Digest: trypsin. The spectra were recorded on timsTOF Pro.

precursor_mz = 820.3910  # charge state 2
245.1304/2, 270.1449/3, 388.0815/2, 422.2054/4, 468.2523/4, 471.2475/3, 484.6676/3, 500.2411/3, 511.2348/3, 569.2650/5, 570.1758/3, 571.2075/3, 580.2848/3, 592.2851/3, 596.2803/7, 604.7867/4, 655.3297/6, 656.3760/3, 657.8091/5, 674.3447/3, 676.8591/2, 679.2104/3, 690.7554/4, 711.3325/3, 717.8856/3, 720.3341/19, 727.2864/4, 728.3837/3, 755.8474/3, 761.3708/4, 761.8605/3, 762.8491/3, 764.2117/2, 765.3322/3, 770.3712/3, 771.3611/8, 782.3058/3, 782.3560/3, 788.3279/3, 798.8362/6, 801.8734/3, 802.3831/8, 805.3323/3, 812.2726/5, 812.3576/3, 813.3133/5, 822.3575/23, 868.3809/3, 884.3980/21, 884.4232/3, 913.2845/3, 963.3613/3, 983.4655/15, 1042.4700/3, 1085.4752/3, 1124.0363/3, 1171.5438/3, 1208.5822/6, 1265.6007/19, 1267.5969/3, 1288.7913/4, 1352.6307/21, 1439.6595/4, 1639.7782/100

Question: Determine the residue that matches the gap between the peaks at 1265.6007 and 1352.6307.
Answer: The difference is 87.0300, which corresponds to serine (S), residue mass 87.0320.

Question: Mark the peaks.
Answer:
mz,ion
655.33,y5
884.40,y7
983.47,y8
1208.58,y10
604.79,y10++
1265.60,y11
1352.63,y12
1439.66,y13
720.33,y13++
1042.47,b11
596.28,y10-NH3++
711.33,y13-H2O++
270.14,b3-H2O
1639.78,precursor

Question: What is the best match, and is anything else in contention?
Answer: VTSSGPQVNDGQWHK
Est. probability: 0.99

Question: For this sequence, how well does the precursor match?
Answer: Theoretical m/z = 820.3948, thus error = -4.6 ppm.

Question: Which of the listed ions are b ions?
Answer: b11.

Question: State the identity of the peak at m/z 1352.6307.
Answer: The identity of the m/z 1352.6307 peak is y12: the last 12 residues (SGPQVNDGQWHK), charge 1+.

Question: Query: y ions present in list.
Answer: y5, y7, y8, y10, y11, y12 and y13.